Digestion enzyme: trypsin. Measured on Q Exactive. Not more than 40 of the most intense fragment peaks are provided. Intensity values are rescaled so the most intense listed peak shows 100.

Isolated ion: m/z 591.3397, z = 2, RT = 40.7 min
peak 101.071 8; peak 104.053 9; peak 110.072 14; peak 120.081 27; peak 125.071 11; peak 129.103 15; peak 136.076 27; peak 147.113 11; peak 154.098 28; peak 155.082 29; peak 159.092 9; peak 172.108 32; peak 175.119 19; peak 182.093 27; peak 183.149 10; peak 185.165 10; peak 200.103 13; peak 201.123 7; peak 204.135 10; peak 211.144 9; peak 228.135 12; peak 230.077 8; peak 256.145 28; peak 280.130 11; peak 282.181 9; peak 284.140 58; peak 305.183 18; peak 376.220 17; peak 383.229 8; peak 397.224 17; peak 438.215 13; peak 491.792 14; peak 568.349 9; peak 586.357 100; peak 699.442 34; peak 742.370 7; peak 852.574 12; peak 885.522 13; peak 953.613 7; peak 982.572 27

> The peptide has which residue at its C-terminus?
Lysine [K].

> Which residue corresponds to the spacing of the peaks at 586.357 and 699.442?
Measured gap 113.085 versus residue mass 113.084: a match to leucine or isoleucine (L/I).

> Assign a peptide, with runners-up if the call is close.
  QAPWLPLATGK, high

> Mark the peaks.
147.113: y1, 204.135: y2, 305.183: y3, 376.220: y4, 586.357: y6, 699.442: y7, 885.522: y8, 982.572: y9, 491.792: y9^2, 200.103: b2, 129.103: y1-H2O, 568.349: y6-H2O, 182.093: b2-H2O, 280.130: b3-NH3, 101.071: a1, 172.108: a2, 183.149: int. LP-CO, 211.144: int. LP, 256.145: int. PW-CO, 282.181: int. PLA, 284.140: int. PW, 383.229: int. PLAT, 397.224: int. PWL, 159.092: W immonium

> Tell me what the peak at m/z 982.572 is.
That's y9 at m/z 982.572, in other words the last 9 residues (PWLPLATGK), charge 1+.

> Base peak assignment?
m/z 586.357 is labelled y6, which refers to the last 6 residues (PLATGK), charge 1+.

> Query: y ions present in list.
y1, y2, y3, y4, y6, y7, y8 and y9.